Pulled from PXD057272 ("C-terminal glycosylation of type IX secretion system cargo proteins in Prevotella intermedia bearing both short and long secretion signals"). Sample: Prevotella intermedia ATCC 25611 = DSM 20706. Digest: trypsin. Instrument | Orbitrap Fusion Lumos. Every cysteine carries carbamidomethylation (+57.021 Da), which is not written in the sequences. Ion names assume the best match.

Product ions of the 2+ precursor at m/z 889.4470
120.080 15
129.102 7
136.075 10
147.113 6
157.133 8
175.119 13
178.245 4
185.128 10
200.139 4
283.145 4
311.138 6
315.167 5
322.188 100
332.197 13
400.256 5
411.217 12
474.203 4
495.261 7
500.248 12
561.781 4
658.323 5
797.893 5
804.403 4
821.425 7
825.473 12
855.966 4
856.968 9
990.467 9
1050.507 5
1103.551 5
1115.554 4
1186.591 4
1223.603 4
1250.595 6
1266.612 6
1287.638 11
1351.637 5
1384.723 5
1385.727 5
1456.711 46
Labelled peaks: 175.119 is y1, 322.188 is y2, 821.425 is y6, 185.128 is b2, 332.197 is b3, 495.261 is b4, 658.323 is b5, 1456.711 is b12, 804.403 is y6-NH3, 990.467 is y8-NH3, 1103.551 is y9-NH3, 1266.612 is y10-NH3, 157.133 is a2, 283.145 is int(FY-CO), 311.138 is int(FY), 474.203 is int(FYY), 500.248 is int(DERV), 120.080 is F immonium, 136.075 is Y immonium
Matches:
1) AIFYYIADERVDFR (0.99)
Theoretical neutral mass: 1776.8835 Da | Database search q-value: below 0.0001 | Precursor neutral mass: 1776.879 Da